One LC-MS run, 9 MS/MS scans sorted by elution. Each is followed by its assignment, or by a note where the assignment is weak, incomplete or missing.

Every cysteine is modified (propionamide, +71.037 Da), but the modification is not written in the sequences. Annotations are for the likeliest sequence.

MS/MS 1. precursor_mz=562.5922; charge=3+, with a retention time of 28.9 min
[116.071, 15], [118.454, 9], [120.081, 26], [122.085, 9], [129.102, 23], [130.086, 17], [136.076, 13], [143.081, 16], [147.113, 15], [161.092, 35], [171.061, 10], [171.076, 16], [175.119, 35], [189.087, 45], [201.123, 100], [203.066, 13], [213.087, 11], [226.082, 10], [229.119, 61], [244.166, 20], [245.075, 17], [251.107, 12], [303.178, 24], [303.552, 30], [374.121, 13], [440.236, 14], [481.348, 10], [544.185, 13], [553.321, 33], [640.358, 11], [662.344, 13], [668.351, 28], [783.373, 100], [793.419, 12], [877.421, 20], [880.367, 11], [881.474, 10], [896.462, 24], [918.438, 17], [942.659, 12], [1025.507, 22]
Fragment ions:
175.12,y1
303.18,y2
440.24,y3
553.32,y4
668.35,y5
783.37,y6
896.46,y7
1025.51,y8
229.12,b2
201.12,a2
161.09,internal TS-CO
171.08,internal TS-H2O
189.09,internal TS
203.07,internal SD
245.08,internal DE
374.12,internal DEE
Sequence: VETSDEEIN[Deamidated]DLHQR
P(correct): 99%
Could also be: none
Formula: C68H108N20O30 | Monoisotopic mass: 1684.7540 Da | Error: +0.4 ppm | Intensity explained: 61% | Species: Bos taurus

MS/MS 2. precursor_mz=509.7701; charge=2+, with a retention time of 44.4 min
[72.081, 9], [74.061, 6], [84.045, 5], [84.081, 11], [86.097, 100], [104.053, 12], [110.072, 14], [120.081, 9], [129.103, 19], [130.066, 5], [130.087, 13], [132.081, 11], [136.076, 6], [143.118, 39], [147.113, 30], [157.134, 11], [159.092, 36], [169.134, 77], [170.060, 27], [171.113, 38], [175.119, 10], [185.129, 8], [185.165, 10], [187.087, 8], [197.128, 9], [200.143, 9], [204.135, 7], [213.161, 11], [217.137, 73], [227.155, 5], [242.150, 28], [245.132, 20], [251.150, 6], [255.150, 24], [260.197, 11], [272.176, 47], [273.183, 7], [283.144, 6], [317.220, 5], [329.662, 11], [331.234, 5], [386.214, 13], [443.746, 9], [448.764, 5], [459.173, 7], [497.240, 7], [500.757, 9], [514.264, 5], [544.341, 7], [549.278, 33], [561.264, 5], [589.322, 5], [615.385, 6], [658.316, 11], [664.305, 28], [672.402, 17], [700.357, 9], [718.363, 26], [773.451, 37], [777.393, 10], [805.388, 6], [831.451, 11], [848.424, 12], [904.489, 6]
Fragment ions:
175.12,y1
386.21,y3
549.28,y4
664.31,y5
777.39,y6
848.42,y7
171.11,b2
242.15,b3
143.12,a2
86.10,L/I immonium
136.08,Y immonium
Sequence: GLALDYPNR
P(correct): 95%
Could also be: none
Formula: C45H71N13O14 | Monoisotopic mass: 1017.5243 Da | Error: +1.3 ppm | Intensity explained: 29% | Species: Bos taurus | Specificity: one end was not made by the enzyme
Looks chimeric with: WIEEEAIK, 2+, precursor 509.27. Ions: y1 147.11, y2 260.20, y3 331.23, y5 589.32, y6 718.36, y7 831.45

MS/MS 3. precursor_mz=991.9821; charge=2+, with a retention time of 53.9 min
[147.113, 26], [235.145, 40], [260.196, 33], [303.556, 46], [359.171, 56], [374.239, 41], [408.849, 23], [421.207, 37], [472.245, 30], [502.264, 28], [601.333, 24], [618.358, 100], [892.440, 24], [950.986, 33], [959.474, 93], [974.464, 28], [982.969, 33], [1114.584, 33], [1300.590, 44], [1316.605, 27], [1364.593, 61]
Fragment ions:
147.11,y1
260.20,y2
374.24,y3
618.36,y5
421.21,b4
1364.59,b12
601.33,y5-NH3
502.26,b5-H2O
235.15,a2
959.47,p-CH4SO 2+
982.97,p-NH3 2+
359.17,internal NPF
Sequence: VYGTVFHM[Oxidation]NQGNPFNLK isolated at M+1
P(correct): 75%
Could also be: VYGTVFHM[Oxidation]N[Deamidated]QGNPFNLK (10%)

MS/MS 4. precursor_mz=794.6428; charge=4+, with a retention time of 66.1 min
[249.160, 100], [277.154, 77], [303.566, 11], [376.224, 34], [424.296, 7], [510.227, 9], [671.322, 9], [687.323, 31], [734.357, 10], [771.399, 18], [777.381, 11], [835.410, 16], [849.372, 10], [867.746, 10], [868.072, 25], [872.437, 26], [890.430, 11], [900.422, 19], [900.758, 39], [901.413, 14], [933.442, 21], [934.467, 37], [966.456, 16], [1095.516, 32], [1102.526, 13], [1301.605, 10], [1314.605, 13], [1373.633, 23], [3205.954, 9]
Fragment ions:
1102.53,y11
1373.63,y13
687.32,y13 2+
1095.52,y20 2+
900.42,y25 3+
933.44,y26 3+
966.46,y27 3+
277.15,b2
376.22,b3
249.16,a2
900.76,y25 3+ M+1
Sequence: YLVVVTDGHPLEGYKEPCGGLEDAVNEAK isolated at M+2
P(correct): 60%
Could also be: none

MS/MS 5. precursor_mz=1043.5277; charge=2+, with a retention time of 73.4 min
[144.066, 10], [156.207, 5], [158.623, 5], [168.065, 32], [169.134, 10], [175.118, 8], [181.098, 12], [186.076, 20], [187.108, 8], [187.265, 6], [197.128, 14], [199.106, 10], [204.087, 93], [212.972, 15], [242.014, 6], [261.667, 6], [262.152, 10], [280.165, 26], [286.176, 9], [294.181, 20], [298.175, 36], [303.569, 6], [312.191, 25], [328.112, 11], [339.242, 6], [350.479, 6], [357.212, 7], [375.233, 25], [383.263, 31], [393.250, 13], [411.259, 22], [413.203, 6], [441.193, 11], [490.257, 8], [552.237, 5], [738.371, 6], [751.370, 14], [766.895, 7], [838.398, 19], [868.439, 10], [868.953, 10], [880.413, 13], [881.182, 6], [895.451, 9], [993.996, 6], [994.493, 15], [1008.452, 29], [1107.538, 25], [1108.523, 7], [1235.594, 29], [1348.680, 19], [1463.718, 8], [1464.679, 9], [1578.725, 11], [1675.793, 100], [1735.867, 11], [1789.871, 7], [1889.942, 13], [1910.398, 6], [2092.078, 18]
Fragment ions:
175.12,y1
262.15,y2
375.23,y3
490.26,y4
751.37,y6
880.41,y7
1107.54,y9
1235.59,y10
1348.68,y11
1463.72,y12
1578.73,y13
1675.79,y14
838.40,y14 2+
1889.94,y16
994.00,y17 2+
197.13,b2
298.18,b3
411.26,b4
738.37,b7
280.17,b3-H2O
393.25,b4-H2O
169.13,a2
383.26,a4
181.10,internal PT-H2O
199.11,internal PT
294.18,internal PTL-H2O
312.19,internal PTL
328.11,internal PDD
441.19,internal LPDD
Sequence: VPTLPDDIQVQENFDLSR
P(correct): 99%
Could also be: none
Formula: C91H144N24O32 | Monoisotopic mass: 2085.0378 Da | Error: +1.4 ppm | Intensity explained: 58% | Specificity: one end was not made by the enzyme

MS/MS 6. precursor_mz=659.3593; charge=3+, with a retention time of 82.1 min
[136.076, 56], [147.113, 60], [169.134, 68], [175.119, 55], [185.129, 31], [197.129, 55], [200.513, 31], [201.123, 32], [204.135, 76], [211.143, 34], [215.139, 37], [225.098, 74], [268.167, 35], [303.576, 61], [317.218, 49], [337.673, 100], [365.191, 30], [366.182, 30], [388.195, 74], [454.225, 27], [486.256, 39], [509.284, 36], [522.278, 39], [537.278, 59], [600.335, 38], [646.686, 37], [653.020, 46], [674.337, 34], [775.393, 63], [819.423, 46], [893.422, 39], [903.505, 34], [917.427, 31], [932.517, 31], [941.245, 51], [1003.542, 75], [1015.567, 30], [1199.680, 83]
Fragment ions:
147.11,y1
204.14,y2
317.22,y3
819.42,y7
932.52,y8
1003.54,y9
1199.68,y11
600.34,y11 2+
225.10,b2
537.28,b5
674.34,b6
337.67,b6 2+
775.39,b7
388.20,b7 2+
486.26,b9 2+
509.28,a5
653.02,p-NH3 3+
169.13,internal PV-CO
185.13,internal AI
197.13,internal PV
268.17,internal PVA
Sequence: HSAQIHTPVAIMELEIGK isolated at M+2
P(correct): 99%
Could also be: none
Formula: C87H144N24O26S | Monoisotopic mass: 1973.0404 Da | Intensity explained: 64% | Species: Bos taurus

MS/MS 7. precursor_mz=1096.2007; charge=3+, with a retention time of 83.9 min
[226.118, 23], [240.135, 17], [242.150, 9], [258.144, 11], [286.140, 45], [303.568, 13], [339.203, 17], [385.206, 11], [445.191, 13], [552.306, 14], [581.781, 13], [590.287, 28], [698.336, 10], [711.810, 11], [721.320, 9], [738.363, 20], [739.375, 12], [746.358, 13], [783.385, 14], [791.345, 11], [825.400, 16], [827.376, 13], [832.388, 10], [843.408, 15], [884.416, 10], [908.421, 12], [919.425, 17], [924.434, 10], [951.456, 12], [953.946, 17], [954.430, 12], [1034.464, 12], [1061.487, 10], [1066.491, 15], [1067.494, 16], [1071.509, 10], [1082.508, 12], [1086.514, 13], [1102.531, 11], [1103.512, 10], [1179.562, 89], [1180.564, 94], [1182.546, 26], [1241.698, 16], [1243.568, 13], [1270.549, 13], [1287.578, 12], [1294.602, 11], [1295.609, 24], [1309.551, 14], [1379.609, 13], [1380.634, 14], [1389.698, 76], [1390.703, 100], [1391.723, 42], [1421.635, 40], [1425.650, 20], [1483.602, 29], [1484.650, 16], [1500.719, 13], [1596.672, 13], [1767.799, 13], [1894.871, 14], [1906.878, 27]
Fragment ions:
552.31,y4
738.36,y6
924.43,y7
1082.51,y9
1179.56,y10
590.29,y10 2+
1389.70,y12
286.14,b3
385.21,b4
919.43,b8
1066.49,b9
1294.60,b11
1425.65,b12
827.38,b14 2+
1894.87,b16
1180.56,b21 2+
581.78,y10-NH3 2+
1500.72,y13-NH3
258.14,a3
226.12,internal QP
242.15,internal LQ
339.20,internal LQP
1067.49,b9 M+1
1295.61,b11 M+1
1390.70,y12 M+1
Sequence: DVAVSFYHFDLMNNLQPLPGTWGEYLEK isolated at M+3
P(correct): 85%
Could also be: none
Formula: C153H219N35O44S | Monoisotopic mass: 3282.5696 Da | Intensity explained: 55% | Species: Bos taurus

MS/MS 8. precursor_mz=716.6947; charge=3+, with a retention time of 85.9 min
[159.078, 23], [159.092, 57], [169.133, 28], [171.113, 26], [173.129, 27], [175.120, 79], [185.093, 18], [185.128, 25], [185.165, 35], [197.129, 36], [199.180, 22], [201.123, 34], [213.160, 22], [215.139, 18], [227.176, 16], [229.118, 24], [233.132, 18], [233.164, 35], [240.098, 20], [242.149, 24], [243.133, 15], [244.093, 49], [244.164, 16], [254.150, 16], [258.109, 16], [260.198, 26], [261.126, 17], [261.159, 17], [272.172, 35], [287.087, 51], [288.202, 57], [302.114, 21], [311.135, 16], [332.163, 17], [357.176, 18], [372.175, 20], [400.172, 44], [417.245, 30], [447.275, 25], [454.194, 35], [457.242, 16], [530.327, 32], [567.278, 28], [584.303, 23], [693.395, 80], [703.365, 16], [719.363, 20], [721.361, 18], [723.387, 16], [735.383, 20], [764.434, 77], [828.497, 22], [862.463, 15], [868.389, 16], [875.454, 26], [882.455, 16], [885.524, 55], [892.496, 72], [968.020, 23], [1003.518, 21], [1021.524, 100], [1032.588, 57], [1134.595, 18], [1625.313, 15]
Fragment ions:
175.12,y1
288.20,y2
417.25,y3
530.33,y4
693.40,y5
764.43,y6
892.50,y7
1021.52,y8
1134.60,y9
242.15,b2
584.30,b5
875.45,y7-NH3
1003.52,y8-H2O
454.19,b4-NH3
567.28,b5-NH3
868.39,b7-NH3
201.12,internal DL-CO
215.14,internal IE-CO
229.12,internal DL
240.10,internal EQ-H2O
243.13,internal IE
244.09,internal DQ
258.11,internal EQ
302.11,internal WD
357.18,internal DQI
159.09,W immonium
Sequence: QLNDLWDQIEQAYLELR isolated at M+1
P(correct): 65%
Could also be: QLN[Deamidated]DLWDQIEQAYLELR (15%); Q[Deamidated]LNDLWDQIEQAYLELR (10%); QLNDLWDQ[Deamidated]IEQAYLELR (5%)
Species: Bos taurus

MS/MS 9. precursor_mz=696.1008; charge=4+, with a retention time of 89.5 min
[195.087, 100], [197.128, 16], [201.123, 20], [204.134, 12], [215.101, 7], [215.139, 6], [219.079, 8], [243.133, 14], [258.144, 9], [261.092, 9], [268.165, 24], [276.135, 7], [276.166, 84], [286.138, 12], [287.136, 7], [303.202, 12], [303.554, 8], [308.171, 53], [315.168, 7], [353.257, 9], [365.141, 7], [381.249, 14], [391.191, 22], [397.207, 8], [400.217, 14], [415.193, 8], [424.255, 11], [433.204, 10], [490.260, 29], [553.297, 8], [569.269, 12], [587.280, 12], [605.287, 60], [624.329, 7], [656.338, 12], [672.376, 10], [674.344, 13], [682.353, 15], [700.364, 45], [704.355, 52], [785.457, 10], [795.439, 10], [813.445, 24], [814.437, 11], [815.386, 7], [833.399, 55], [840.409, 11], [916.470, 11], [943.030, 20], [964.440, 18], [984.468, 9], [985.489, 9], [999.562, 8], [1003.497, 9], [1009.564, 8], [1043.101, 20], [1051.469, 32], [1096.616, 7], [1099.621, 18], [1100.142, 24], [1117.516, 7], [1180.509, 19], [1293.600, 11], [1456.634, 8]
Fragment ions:
276.17,y2
391.19,y3
490.26,y4
605.29,y5
704.36,y6
833.40,y7
964.44,y8
1051.47,y9
1180.51,y10
1293.60,y11
1456.63,y12
984.47,y17 2+
286.14,b3
433.20,b4
587.28,b6
700.36,b7
813.45,b8
1009.56,b10
815.39,y7-H2O
415.19,b4-H2O
569.27,b6-H2O
682.35,b7-H2O
795.44,b8-H2O
258.14,a3
785.46,a8
197.13,internal PV
215.10,internal VD
215.14,internal LE-CO
219.08,internal SM
243.13,internal LE
261.09,internal ME
268.17,internal PGL
381.25,internal PGLI
Sequence: EGVFPGLIPVLN[Deamidated]SYLESMEVDVDTR isolated at M+1
P(correct): 50%
Could also be: EGVFPGLIPVLNSYLESMEVDVDTR isolated at M+2 (35%)
Species: Bos taurus

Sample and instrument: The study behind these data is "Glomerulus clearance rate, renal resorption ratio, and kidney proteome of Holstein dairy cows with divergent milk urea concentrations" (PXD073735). Species sampled: Bos taurus. Sample details: strain: German Holstein; material: kidney cortex and medulla; medium: total mixed ration, 15% crude protein. Protein digestion was performed with trypsin. Acquired on Q Exactive HF.